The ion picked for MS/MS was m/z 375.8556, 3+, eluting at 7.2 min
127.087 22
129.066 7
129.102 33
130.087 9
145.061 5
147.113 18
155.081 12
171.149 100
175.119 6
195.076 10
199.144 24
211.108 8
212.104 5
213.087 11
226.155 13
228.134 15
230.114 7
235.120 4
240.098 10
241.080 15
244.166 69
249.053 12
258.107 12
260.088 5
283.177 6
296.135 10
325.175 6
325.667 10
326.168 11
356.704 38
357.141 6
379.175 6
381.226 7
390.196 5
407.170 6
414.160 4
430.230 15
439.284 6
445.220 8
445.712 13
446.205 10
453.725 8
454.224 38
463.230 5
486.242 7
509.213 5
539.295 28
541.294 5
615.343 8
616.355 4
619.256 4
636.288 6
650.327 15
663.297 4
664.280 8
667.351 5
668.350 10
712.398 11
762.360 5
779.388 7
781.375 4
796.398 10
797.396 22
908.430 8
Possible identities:
- GPSGDPGKPGEK	90%
Theoretical neutral mass: 1124.5462 Da
Precursor neutral mass: 1124.545 Da
Stretches of unproven order: G1-P2, S3-D5, G7-K8, P9-E11
Identified fragments:
127.087 a2+
129.102 y1-H2O+
130.087 y1-NH3+
147.113 y1+
155.081 b2+
356.704 y7++
414.160 b5+
430.230 y4+
486.242 y10++
541.294 y5-NH3+
615.343 y6+
712.398 y7+

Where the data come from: Sample details: strain: H9c2. enzyme=trypsin. The spectra were recorded with HCD fragmentation.